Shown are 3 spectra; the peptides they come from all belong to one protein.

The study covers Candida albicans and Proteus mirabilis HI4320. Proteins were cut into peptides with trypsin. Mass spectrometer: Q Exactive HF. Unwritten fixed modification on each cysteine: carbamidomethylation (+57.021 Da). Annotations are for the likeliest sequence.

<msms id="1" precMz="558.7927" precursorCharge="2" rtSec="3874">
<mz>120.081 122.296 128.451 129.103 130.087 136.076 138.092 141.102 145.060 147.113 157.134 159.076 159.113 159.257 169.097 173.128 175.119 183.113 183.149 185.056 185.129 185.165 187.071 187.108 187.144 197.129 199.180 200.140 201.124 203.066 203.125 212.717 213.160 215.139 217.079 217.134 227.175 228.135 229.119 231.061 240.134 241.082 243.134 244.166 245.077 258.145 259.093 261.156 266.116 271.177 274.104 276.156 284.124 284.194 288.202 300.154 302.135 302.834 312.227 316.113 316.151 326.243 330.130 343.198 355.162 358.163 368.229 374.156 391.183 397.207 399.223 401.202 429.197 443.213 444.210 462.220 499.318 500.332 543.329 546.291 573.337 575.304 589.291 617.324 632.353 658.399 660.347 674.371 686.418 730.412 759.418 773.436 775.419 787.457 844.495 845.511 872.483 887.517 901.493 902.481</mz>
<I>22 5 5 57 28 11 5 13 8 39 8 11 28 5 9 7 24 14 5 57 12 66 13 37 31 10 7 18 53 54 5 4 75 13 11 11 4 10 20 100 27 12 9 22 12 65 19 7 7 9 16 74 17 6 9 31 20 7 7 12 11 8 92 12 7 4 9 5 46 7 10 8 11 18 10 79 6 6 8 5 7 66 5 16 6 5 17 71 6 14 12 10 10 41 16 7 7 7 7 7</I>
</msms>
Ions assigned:
147.113 y1 +K
276.156 y2 +E
391.183 y3 +D
462.220 y4 +A
575.304 y5 +I
674.371 y6 +V
787.457 y7 +L
231.061 b2 +DD
330.130 b3 +V
443.213 b4 +L
129.103 y1-H2O
130.087 y1-NH3
258.145 y2-H2O
374.156 y3-NH3
444.210 y4-H2O
203.066 a2
302.135 a3
157.134 int. IA-CO
159.076 int. AD-CO
185.129 int. IA
185.165 int. VL-CO
187.071 int. AD
213.160 int. VL
245.077 int. DE
300.154 int. IAD
312.227 int. VLV
316.113 int. ADE
326.243 int. LVI
399.223 int. VIAD
429.197 int. IADE
Rank 1: DDVLVIADEK - 99%

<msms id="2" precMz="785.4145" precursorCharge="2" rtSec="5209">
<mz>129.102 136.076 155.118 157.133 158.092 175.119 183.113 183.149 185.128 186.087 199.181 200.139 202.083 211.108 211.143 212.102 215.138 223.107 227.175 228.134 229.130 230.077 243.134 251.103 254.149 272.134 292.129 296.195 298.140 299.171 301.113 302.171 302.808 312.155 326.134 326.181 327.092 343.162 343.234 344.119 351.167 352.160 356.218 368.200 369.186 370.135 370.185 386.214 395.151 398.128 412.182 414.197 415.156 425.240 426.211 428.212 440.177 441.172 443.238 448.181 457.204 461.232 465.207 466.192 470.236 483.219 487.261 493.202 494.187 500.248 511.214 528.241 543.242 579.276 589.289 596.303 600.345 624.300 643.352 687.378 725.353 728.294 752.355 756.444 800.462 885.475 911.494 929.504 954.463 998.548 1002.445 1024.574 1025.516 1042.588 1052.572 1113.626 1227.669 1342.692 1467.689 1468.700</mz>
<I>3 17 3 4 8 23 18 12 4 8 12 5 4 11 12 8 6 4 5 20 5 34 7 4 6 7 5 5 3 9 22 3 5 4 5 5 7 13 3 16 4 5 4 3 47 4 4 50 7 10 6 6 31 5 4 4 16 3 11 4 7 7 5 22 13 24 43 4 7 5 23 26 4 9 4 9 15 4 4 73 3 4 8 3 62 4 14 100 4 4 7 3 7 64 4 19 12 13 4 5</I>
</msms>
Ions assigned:
175.119 y1 +R
386.214 y3 +PN
487.261 y4 +T
600.345 y5 +I
687.378 y6 +S
800.462 y7 +I
929.504 y8 +E
1042.588 y9 +I
1113.626 y10 +A
1227.669 y11 +N
1342.692 y12 +D
228.134 b2 +LN
343.162 b3 +D
457.204 b4 +N
528.241 b5 +A
158.092 y1-NH3
272.134 y2-NH3
369.186 y3-NH3
470.236 y4-NH3
911.494 y8-H2O
1024.574 y9-H2O
211.108 b2-NH3
326.134 b3-NH3
440.177 b4-NH3
511.214 b5-NH3
624.300 b6-NH3
752.355 b7-H2O
200.139 a2
500.248 a5
157.133 int. AI-CO
185.128 int. AI
186.087 int. NA
202.083 int. ND-CO
212.102 int. PN
215.138 int. IT
230.077 int. ND
243.134 int. IE
299.171 int. NAI
301.113 int. DNA
302.171 int. SIT
344.119 int. NDN
356.218 int. IEI
414.197 int. DNAI
415.156 int. NDNA
428.212 int. NAIE
Rank 1: LNDNAIEISITPNR - 99%

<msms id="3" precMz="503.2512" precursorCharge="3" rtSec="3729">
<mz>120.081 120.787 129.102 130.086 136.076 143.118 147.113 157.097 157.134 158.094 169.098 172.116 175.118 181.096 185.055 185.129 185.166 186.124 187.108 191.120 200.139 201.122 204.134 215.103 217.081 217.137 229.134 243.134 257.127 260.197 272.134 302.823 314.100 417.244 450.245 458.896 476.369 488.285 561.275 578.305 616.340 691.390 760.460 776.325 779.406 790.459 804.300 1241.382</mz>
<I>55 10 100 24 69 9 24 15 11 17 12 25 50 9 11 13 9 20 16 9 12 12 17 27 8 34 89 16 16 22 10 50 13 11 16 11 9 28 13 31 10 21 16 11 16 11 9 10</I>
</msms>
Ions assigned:
175.118 y1 +R
417.244 y3 +IE
488.285 y4 +A
616.340 y5 +Q
779.406 y6 +Y
157.097 b2 +GV
158.094 y1-NH3
129.102 a2
136.076 immonium Y
Rank 1: GVDSELQYQAIER - 99%
Likely interfering peptide: VDVIQGFAR, 2+, precursor 502.78. Ions: b2 215.103, y4 450.245, y5 578.305, y6 691.390, y7 790.459

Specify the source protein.
Phenylalanine--tRNA ligase beta subunit (pheT, B4ETL1, Proteus mirabilis).

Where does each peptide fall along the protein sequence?
LNDNAIEISITPNR (153-166), DDVLVIADEK (299-308), GVDSELQYQAIER (363-375).

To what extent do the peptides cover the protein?
5% (37 of 795 residues).